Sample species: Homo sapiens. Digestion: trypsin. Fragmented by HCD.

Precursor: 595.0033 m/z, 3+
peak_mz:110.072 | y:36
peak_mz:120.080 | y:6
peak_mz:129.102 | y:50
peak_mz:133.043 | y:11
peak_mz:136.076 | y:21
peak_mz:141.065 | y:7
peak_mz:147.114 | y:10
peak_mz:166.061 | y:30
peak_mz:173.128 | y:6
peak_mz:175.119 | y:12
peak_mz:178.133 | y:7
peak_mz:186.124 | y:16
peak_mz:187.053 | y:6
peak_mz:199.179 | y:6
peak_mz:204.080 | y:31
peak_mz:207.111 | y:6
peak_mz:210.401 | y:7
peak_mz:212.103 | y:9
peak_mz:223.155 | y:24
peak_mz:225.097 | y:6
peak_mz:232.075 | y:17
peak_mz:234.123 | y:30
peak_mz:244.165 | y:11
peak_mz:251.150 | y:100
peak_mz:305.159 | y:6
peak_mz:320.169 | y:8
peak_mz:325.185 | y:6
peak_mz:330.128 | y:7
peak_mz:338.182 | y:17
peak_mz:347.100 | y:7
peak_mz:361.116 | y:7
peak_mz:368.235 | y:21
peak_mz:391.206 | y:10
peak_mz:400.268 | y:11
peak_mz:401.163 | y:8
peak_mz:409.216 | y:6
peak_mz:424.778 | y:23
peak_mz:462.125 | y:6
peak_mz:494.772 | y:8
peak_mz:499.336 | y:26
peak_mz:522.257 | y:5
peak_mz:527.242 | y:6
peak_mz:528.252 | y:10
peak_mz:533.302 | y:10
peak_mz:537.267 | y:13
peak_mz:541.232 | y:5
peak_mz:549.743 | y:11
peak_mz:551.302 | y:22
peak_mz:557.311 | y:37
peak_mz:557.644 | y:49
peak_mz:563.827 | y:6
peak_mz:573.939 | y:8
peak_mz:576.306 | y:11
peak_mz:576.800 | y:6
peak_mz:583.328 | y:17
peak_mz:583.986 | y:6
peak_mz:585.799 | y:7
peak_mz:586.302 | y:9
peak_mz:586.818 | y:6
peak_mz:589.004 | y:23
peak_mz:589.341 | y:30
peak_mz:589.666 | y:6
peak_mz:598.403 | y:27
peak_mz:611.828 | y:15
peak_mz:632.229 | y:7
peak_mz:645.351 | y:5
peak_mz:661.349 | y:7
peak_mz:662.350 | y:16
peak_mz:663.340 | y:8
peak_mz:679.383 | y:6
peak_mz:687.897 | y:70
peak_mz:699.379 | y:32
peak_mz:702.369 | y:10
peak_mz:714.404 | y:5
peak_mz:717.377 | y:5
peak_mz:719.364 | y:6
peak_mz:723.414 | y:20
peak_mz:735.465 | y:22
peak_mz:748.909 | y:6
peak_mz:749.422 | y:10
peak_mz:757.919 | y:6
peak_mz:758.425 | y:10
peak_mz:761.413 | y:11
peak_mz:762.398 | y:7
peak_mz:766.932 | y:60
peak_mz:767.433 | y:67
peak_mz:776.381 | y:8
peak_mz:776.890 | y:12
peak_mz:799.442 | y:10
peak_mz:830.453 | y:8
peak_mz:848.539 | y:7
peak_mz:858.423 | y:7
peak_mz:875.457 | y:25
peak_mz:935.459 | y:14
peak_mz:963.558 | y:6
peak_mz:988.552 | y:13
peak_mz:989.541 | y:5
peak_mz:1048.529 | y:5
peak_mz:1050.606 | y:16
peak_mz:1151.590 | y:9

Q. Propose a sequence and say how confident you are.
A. LHSAPNLSDLHVVRPK
Match confidence: high

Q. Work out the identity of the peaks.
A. 110.072 -> H immonium, 129.102 -> y1-H2O, 147.114 -> y1, 223.155 -> a2, 244.165 -> y2, 251.150 -> b2, 320.169 -> b3-H2O, 325.185 -> int PNL, 338.182 -> b3, 368.235 -> y6^2+, 391.206 -> b4-H2O, 400.268 -> y3, 409.216 -> b4, 424.778 -> y7^2+, 499.336 -> y4, 527.242 -> int PNLSD, 557.311 -> y15^3+, 557.644 -> y15^3+ M+1, 589.004 -> p-H2O^3+, 589.341 -> p-H2O^3+ M+1, 598.403 -> y5, 679.383 -> y12-NH3^2+, 687.897 -> y12^2+, 714.404 -> y13-H2O^2+, 723.414 -> y13^2+, 735.465 -> y6, 757.919 -> y14-H2O^2+, 758.425 -> y14-NH3^2+, 761.413 -> b14-H2O^2+, 766.932 -> y14^2+, 767.433 -> y14^2+ M+1, 848.539 -> y7, 935.459 -> b9, 1050.606 -> y9